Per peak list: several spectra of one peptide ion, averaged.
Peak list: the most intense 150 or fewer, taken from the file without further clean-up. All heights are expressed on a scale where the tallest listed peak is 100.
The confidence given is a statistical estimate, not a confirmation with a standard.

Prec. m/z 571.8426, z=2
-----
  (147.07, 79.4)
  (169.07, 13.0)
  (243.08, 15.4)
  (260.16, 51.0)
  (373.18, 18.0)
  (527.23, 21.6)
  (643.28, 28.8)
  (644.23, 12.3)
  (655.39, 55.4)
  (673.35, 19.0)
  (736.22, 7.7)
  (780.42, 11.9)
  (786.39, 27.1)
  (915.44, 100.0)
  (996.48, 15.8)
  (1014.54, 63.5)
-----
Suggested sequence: KVELNDALIK
Confidence in the match: 99%
Modifications: none
Formula: C51H91N13O16
Share of listed intensity explained: 72%
Backbone bonds with an ion: 7 of 9
Fragment annotation: 147.07 [y1], 260.16 [y2], 373.18 [y3], 673.35 [y6], 786.39 [y7], 915.44 [y8], 1014.54 [y9], 996.48 [b9], 243.08 [y2-NH3]

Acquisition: Sample source (organism): Zea mays. Dissociation method: HCD. Fragment m/z values are accurate only to about 0.5.